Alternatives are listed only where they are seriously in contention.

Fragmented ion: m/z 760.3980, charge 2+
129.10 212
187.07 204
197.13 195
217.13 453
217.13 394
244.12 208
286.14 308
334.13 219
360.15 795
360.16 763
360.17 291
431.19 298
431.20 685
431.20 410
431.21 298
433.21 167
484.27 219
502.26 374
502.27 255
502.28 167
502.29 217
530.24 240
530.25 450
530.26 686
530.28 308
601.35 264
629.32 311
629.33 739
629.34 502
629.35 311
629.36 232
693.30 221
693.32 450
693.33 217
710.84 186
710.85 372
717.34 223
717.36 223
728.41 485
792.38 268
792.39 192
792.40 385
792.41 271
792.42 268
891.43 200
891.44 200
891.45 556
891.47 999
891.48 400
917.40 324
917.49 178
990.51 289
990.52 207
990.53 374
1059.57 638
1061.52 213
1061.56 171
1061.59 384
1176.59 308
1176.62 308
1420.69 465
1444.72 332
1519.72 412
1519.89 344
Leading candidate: VPFDAVVVDKSTGEG
Match probability: 99%
Modifications: none | Chemical formula: C67H106N16O24 | Calculated monoisotopic mass: 1518.7566 Da | Precursor mass error: +16.3 ppm | Cleavages seen: 9 of 14 | Observed mass: 1518.781 Da
Peak assignments: y2-H2O 187.07; b2 197.13; int DAV 286.14; int PFD 360.15; int PFDA 431.20; int FDAV 433.21; a5 502.27; b5 530.26; b6 629.33; y7 693.30; y14²⁺ 710.85; b7 728.41; y8 792.38; y9 891.44; y10 990.51; y11 1061.56; y12 1176.59; y14 1420.69; b14 1444.72

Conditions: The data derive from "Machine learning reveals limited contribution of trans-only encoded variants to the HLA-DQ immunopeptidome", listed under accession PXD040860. Sample: Homo sapiens. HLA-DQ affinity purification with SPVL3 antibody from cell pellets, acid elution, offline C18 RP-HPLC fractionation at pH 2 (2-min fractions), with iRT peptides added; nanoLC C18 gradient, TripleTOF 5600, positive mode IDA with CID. Experimental condition: run type: fraction series; strain: IHW09075; material: HLA-homozygous B lymphoblastoid cells; medium: RPMI with 15% fetal bovine serum and sodium pyruvate; extract: HLA-DQ-bound peptides (SPVL3 antibody affinity eluate); fraction: RP-HPLC fraction 20. These peptides were analyzed without prior protease digestion. Measured on TripleTOF 5600.